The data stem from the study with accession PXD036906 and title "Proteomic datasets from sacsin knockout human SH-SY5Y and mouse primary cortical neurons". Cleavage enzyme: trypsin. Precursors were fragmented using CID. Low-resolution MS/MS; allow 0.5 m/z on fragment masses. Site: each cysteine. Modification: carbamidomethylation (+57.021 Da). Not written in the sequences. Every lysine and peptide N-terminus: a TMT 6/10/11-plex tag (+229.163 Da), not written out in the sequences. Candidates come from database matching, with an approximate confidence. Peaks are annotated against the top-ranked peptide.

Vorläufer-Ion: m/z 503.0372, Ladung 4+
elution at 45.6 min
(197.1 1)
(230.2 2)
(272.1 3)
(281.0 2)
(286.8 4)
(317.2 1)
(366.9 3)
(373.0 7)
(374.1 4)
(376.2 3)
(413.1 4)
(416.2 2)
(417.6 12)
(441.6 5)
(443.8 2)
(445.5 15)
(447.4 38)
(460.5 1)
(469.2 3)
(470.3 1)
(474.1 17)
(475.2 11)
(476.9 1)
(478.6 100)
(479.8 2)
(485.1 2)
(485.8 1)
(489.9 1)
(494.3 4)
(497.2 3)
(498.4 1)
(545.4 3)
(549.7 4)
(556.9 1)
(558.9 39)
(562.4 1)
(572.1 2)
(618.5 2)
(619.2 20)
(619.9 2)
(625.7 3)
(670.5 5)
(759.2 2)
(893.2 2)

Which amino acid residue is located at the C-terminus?
Lysine (K)

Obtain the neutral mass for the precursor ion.
The expression (m/z − 1.00728) × 4 evaluates to 2008.120 Da.

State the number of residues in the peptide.
Length: 12 residues.

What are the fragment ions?
m/z 286.8: y3++
m/z 376.2: y1
m/z 417.6: y7+++
m/z 447.4: y6++
m/z 478.6: parent-H3PO4++++
m/z 494.3: y9+++
m/z 558.9: b6++
m/z 572.1: y3
m/z 625.7: y7++
m/z 670.5: b9-H3PO4++
m/z 893.2: y6

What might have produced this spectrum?
DIATEKPGS(+79.97)PVK [0.95]

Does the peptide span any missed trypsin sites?
There are none.